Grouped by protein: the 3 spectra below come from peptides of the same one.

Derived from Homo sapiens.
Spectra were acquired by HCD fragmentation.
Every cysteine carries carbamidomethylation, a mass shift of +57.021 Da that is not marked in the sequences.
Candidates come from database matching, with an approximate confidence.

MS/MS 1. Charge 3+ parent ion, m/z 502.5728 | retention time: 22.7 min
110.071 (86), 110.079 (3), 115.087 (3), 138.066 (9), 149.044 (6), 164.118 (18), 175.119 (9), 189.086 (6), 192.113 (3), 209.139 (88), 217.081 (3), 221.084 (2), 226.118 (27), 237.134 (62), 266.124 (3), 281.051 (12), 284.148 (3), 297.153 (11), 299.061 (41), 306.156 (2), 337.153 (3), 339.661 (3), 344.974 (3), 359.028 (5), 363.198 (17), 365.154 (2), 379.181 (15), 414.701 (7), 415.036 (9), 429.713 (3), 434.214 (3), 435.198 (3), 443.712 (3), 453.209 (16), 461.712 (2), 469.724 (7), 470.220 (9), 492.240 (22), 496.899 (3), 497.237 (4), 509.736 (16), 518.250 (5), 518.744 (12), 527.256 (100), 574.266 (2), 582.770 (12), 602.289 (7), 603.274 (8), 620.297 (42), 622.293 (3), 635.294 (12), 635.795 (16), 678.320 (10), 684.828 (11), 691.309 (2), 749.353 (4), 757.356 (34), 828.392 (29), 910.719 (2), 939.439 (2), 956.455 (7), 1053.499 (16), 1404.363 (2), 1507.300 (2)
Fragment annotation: y1 = 175.119; y3 = 363.198; y4 = 492.240; y5 = 620.297; y6 = 757.356; y6²⁺ = 379.181; y7 = 828.392; y7²⁺ = 414.701; y8 = 956.455; y9 = 1053.499; y9²⁺ = 527.256; y11²⁺ = 635.294; y12²⁺ = 684.828; b2 = 237.134; b4 = 453.209; b6 = 678.320; b6²⁺ = 339.661; b7 = 749.353; b8²⁺ = 443.712; y5-H2O = 602.289; y5-NH3 = 603.274; y8-H2O²⁺ = 469.724; y8-NH3²⁺ = 470.220; y9-H2O²⁺ = 518.250; y9-NH3²⁺ = 518.744; y10-H2O²⁺ = 582.770; b3-H2O = 306.156; b4-H2O = 435.198; a2 = 209.139; p-NH3³⁺ = 496.899; internal ST = 189.086; internal SE = 217.081; internal PQ = 226.118; internal HQ = 266.124; internal PQA = 297.153; internal PQAH = 434.214; immonium H = 110.071; p-NH3³⁺+i = 497.237; y11²⁺+i = 635.795
What it could be:
1. HVSEPQAHQESTR - 99%

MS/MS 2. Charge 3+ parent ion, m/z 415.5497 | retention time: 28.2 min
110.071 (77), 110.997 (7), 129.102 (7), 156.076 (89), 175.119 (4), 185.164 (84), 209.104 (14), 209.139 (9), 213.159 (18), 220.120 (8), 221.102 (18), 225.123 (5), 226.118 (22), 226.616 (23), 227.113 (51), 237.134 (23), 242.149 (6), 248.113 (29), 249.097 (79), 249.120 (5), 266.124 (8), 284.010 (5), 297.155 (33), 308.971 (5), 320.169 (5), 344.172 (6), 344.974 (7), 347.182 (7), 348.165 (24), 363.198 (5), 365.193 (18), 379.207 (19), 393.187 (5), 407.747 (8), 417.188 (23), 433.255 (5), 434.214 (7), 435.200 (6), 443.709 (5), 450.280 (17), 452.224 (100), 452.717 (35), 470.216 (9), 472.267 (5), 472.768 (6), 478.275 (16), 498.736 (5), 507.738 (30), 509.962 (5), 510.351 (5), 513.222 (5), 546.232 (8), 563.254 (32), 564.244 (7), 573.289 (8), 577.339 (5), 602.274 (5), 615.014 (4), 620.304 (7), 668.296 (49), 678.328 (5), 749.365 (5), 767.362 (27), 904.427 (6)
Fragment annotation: y1 = 156.076; y2 = 227.113; y4 = 452.224; y4²⁺ = 226.616; y6 = 668.296; y7 = 767.362; y8 = 904.427; y8²⁺ = 452.717; y10²⁺ = 573.289; b2 = 213.159; b4 = 478.275; b5 = 577.339; y2-H2O = 209.104; y4-H2O = 434.214; y4-NH3 = 435.200; y5-H2O = 563.254; y5-NH3 = 564.244; y8-H2O²⁺ = 443.709; y9-H2O²⁺ = 507.738; a2 = 185.164; a4 = 450.280; internal HV-CO = 209.139; internal PQ = 226.118; internal HV = 237.134; internal LQ = 242.149; internal QH = 266.124; internal PQA = 297.155; internal QHV = 365.193; internal LQH = 379.207; immonium H = 110.071
What it could be:
1. VLQHVSEPQAH - 99%

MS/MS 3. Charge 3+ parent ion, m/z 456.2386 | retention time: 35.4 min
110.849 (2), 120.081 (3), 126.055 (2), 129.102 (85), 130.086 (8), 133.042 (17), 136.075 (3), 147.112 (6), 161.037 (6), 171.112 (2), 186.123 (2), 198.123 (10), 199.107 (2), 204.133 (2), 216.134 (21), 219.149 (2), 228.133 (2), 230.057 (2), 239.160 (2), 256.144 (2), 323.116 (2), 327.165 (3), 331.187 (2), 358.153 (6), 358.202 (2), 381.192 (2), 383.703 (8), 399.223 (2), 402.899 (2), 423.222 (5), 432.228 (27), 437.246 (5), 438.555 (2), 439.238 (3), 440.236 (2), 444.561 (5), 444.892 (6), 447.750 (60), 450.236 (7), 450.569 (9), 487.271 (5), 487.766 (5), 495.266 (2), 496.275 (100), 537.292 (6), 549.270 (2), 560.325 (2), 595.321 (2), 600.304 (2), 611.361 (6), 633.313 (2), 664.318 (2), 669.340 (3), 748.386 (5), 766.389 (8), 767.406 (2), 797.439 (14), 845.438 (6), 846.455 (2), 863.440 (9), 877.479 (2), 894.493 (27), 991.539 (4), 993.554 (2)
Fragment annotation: y1 = 147.112; y2 = 204.133; y5²⁺ = 228.133; y6 = 611.361; y7 = 797.439; y7²⁺ = 399.223; y8 = 894.493; y8²⁺ = 447.750; y9 = 991.539; y9²⁺ = 496.275; y9³⁺ = 331.187; y10²⁺ = 560.325; y1-H2O = 129.102; y1-NH3 = 130.086; y2-H2O = 186.123; y8-NH3²⁺ = 439.238; y9-NH3²⁺ = 487.766; y11-NH3²⁺ = 595.321; b2-H2O = 230.057; b3-H2O = 358.153; a1 = 133.042; p-H2O³⁺ = 450.236; internal SK-H2O = 198.123; internal SK = 216.134; internal PPW = 381.192; internal PWR = 440.236; internal PPWR = 537.292; p-H2O³⁺+i = 450.569
What it could be:
1. CSKPPWRPPGGK - 99%

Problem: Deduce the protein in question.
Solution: Sperm acrosome-associated protein 9 (SPACA9, Q96E40).

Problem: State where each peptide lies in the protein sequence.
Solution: VLQHVSEPQAH (162-172), HVSEPQAHQESTR (165-177), CSKPPWRPPGGK (210-221).

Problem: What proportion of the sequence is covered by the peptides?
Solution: In residues: 28 of 222, or 13%.